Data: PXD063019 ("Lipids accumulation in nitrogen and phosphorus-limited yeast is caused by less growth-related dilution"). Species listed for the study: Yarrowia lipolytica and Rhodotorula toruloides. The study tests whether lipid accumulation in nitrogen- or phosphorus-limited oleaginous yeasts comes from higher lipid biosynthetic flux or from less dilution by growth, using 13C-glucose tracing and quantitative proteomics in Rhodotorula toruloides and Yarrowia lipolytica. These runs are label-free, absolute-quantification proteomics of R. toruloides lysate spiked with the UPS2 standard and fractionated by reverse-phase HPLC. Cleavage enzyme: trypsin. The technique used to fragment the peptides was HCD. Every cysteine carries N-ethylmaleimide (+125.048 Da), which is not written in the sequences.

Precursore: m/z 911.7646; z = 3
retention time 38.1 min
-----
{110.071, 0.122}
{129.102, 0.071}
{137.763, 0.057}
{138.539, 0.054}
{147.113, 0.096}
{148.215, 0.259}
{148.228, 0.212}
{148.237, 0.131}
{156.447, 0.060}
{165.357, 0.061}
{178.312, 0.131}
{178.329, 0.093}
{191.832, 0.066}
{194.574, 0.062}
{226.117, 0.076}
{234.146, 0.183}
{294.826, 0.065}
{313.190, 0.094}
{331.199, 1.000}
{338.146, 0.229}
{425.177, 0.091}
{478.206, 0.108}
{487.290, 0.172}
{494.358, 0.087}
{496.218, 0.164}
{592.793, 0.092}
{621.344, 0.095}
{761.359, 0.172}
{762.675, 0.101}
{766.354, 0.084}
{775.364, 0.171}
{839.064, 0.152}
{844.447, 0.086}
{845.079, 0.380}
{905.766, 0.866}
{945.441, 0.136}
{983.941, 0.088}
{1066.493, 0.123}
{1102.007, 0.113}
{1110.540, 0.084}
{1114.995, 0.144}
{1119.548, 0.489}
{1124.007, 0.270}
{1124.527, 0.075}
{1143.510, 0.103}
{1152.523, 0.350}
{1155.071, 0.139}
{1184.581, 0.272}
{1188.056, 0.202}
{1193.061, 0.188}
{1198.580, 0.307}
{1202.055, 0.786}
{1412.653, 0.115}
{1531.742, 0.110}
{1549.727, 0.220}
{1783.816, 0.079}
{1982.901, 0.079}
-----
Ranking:
1) EAHSAPSSRPGSTFHPQDELDGVPSK (prob. 90%)
Mods: none
Molecular formula: C116H177N35O42
Calculated mass: 2732.2790 Da
Intensity explained: 74%
Species: Rhodotorula toruloides
Stretches of unproven order: E1-A2, P6-F14, P16-D18, E19-L20
Peak labels: 147.113 = y1+, 234.146 = y2+, 331.199 = y3+, 487.290 = y5+, 844.447 = y8+, 1184.581 = y11+, 592.793 = y11++, 1119.548 = y21++, 1155.071 = y22++, 1198.580 = y23++, 845.079 = y24+++, 338.146 = b3+, 425.177 = b4+, 496.218 = b5+, 1412.653 = b14+, 1549.727 = b15+, 775.364 = b15++, 945.441 = b18++, 1066.493 = b20++, 1124.007 = b21++, 1152.523 = b22++, 1202.055 = b23++, 129.102 = y1-H2O+, 313.190 = y3-H2O+, 1110.540 = y21-H2O++, 478.206 = b5-H2O+, 766.354 = b15-H2O++, 1114.995 = b21-H2O++, 1143.510 = b22-H2O++, 1193.061 = b23-H2O++, 905.766 = precursor-H2O+++, 110.071 = immonium H